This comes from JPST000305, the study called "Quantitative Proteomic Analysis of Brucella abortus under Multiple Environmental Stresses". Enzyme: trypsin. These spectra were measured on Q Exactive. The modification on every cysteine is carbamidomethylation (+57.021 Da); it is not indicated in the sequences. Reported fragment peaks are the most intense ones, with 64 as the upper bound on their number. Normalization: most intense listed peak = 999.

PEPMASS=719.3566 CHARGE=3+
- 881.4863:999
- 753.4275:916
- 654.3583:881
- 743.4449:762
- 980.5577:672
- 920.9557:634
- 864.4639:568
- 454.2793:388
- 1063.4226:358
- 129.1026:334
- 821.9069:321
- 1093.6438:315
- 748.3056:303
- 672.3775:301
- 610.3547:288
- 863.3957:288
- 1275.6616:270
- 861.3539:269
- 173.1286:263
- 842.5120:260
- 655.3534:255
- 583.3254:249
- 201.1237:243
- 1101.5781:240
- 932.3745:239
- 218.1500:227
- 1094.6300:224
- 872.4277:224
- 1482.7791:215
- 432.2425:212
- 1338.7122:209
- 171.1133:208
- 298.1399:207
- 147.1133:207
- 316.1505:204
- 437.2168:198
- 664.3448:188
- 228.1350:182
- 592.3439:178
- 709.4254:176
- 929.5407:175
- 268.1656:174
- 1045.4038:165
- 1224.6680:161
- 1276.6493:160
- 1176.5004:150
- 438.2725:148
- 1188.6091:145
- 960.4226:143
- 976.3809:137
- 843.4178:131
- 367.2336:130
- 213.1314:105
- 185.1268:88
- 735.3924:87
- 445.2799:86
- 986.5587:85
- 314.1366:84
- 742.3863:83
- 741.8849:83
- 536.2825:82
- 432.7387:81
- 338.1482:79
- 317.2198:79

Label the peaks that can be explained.
- 147.1133: y1
- 218.1500: y2
- 317.2198: y3
- 454.2793: y4
- 583.3254: y5
- 654.3583: y6
- 753.4275: y7
- 881.4863: y8
- 980.5577: y9
- 1093.6438: y10
- 1224.6680: y11
- 1338.7122: y13
- 1482.7791: y15
- 741.8849: y15^2
- 821.9069: y16^2
- 872.4277: y17^2
- 920.9557: y18^2
- 201.1237: b2
- 316.1505: b3
- 932.3745: b10
- 1063.4226: b11
- 1176.5004: b12
- 129.1026: y1-H2O
- 864.4639: y8-NH3
- 432.2425: y8-H2O^2
- 432.7387: y8-NH3^2
- 298.1399: b3-H2O
- 1045.4038: b11-H2O
- 173.1286: a2
- 171.1133: internal-VA
- 228.1350: internal-VQ
- 314.1366: internal-DPT
- 338.1482: internal-AEH
- 437.2168: internal-VAEH
- 742.3863: y15^2 M+1

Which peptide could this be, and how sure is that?
ISDPTCGSGGMLVQVAEHVAK
Probability correct: 99%

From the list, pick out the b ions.
b2, b3, b10, b11 and b12.

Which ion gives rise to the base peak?
m/z 881.4863 = y8; the last 8 residues (QVAEHVAK), charge 1+.